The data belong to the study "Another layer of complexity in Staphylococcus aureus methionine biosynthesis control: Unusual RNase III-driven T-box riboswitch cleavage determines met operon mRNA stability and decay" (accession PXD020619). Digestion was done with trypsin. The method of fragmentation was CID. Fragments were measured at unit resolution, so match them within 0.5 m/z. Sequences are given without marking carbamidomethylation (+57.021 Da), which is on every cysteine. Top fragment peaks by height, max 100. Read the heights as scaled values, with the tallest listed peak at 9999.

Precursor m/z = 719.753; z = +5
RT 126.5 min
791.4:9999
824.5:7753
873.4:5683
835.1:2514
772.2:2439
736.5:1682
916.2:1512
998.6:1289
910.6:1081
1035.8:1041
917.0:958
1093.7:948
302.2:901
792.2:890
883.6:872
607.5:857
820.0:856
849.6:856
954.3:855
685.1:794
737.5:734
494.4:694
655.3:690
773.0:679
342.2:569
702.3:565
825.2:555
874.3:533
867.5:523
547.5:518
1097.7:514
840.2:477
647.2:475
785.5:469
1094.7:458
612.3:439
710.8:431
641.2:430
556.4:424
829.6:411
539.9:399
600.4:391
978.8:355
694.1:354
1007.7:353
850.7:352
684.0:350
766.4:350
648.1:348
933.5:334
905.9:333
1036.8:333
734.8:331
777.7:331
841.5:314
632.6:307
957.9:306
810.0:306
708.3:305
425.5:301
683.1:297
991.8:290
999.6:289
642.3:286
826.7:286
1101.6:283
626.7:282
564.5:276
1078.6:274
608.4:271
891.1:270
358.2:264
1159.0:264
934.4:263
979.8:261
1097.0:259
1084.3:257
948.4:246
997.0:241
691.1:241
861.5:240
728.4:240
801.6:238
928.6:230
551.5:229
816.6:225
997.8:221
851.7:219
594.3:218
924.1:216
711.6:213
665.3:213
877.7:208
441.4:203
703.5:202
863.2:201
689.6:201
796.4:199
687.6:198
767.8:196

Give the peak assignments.
y2	302.2
y9	1078.6
y21 3+	791.4
y22 3+	835.1
y23 3+	873.4
y24 3+	916.2
b4	494.4
b5	607.5
b6	736.5
b7	849.6
b9	1093.7
b14-H2O 2+	820.0
y20 3+ or b13 2+	772.2
b5 iso1	608.4
b6 iso1	737.5
b7 iso1	850.7
b9 iso1	1094.7

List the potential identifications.
R[Label:13C(6)15N(4)]DIVLELEDMGFDIEASHHEVAPGQHEIDFK[Label:13C(6)15N(2)] (confidence 0.99)

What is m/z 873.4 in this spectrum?
You are looking at y23 3+ at m/z 873.4, which corresponds to the last 23 residues (DMGFDIEASHHEVAPGQHEIDFK), charge 3+.